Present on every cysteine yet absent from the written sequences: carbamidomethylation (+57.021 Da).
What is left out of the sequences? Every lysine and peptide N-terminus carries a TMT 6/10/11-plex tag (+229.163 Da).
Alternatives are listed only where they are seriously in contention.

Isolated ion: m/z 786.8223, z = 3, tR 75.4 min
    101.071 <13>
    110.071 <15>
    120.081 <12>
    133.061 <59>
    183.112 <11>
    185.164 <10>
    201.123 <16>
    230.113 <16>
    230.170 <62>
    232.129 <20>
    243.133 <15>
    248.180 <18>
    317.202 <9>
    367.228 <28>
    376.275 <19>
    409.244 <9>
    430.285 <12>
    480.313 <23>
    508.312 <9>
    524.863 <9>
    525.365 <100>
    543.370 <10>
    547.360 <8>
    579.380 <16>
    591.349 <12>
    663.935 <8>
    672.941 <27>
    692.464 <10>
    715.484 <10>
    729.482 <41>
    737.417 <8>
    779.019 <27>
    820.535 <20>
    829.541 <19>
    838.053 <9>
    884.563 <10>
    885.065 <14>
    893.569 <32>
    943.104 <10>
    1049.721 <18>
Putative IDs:
- HIVLKPPTIVTQVIEVN - very high, 99%
PTMs: only the fixed ones; Calculated monoisotopic mass: 2357.4452 Da; Share of listed intensity explained: 82%; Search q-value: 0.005; Peptide ends: one end was not made by the enzyme
Identified fragments: 101.07 -> Q immonium, 110.07 -> H immonium, 133.06 -> y(1), 183.11 -> int. VT-H2O, 201.12 -> int. VT, 230.11 -> int. TQ, 230.17 -> whole tag, 232.13 -> y(2), 243.13 -> int. IE, 367.23 -> b(1), 409.24 -> int. PPTI, 480.31 -> b(2), 508.31 -> int. PPTIV, 525.37 -> b(5)++, 579.38 -> b(3), 663.94 -> b(8)-H2O++, 672.94 -> b(8)++, 692.46 -> b(4), 729.48 -> b(9)++, 779.02 -> b(10)++, 820.54 -> b(11)-H2O++, 829.54 -> b(11)++, 884.56 -> b(12)-H2O++, 885.07 -> b(12)-H2O++ iso1, 893.57 -> b(12)++, 943.10 -> b(13)++, 1049.72 -> b(5)

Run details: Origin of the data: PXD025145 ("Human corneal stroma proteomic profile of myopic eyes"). The sample is from Homo sapiens. Recorded for this sample: run type: fraction series; material: corneal stroma tissue (surgical lenticule); clinical group: myopia; tmt channels: low myopia (3 pools) and high myopia (3 pools); fraction: fraction 14. Protease used: trypsin. Acquisition: HCD on Q Exactive.